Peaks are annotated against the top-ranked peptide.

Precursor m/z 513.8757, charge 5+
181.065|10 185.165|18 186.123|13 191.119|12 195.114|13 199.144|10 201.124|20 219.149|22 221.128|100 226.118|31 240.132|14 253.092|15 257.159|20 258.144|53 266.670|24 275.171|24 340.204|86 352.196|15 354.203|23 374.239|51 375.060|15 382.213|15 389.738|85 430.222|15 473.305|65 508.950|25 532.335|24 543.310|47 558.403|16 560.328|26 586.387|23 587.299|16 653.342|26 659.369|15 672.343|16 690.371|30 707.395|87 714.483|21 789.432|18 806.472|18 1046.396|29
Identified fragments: 275.171 = y2+ +QK | 374.239 = y3+ +V | 473.305 = y4+ +V | 586.387 = y5+ +I | 714.483 = y6+ +K | 587.299 = y15+++ | 560.328 = b5+ | 707.395 = b6+ +F | 354.203 = b6++ | 806.472 = b7+ +V | 352.196 = b9+++ +TF | 257.159 = y2-H2O+ | 258.144 = y2-NH3+ | 543.310 = b5-NH3+ | 690.371 = b6-NH3+ | 789.432 = b7-NH3+ | 532.335 = a5+ | 199.144 = int. VV | 201.124 = int. VT | 253.092 = int. DH
Best hit: KRGFAFVTFDDHDTVDKIVVQK
Assignment confidence: highly likely
Next best: none
Mods: none
Formula: C117H181N31O34
Matched intensity: 50%
Order not fixed by the main ion series: K1-A5, T8-F9, D10-D16, Q21-K22

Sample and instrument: Origin (species): Homo sapiens. Recorded for this sample: material: cultured cells; fraction: HILIC fraction 14. Proteolytic enzyme: trypsin. MS2 fragmentation method: HCD.